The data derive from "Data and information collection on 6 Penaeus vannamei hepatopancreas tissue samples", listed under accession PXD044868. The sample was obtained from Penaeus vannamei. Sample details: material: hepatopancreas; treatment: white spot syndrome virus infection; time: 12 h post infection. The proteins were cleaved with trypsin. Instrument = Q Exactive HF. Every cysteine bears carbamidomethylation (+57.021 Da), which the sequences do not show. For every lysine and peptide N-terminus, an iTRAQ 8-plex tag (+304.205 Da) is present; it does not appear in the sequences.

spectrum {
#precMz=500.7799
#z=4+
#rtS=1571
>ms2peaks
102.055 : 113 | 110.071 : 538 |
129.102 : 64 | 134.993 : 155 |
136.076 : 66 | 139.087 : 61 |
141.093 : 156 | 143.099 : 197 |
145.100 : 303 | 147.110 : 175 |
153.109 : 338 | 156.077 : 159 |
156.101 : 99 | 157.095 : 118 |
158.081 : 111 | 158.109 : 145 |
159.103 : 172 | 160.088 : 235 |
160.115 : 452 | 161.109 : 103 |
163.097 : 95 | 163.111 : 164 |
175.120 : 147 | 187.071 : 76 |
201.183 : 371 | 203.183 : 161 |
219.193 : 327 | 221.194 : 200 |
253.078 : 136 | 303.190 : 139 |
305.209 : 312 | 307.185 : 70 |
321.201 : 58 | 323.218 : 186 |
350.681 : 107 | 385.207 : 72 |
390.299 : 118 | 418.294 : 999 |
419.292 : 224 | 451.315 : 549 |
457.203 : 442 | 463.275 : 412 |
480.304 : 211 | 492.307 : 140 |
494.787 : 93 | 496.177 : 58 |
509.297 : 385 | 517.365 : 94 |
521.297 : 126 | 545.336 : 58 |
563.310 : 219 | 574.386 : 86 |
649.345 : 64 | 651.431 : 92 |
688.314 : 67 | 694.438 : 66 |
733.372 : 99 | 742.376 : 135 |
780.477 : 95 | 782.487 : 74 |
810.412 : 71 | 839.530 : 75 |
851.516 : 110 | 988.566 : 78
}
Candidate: LVGEGN[Deamidated]HHAESIK
Confidence: high
Formula: C73[13C]14H142N24[15N]2O27
Error: -2.2 ppm
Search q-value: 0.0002
Source protein: Spectrin alpha chain (C7M84_018870, A0A3R7LUE4)
Location: 1884-1896
Observed mass: 1999.090 Da
Assigned peaks: 102.055 [Imm-E], 110.071 [Imm-H], 390.299 [a1], 418.294 [b1], 451.315 [y1], 494.787 [y6²⁺], 517.365 [b2], 563.310 [y7²⁺], 574.386 [b3], 649.345 [y9²⁺], 651.431 [y3], 733.372 [y11-H2O²⁺], 742.376 [y11²⁺], 780.477 [y4], 851.516 [y5], 988.566 [y6]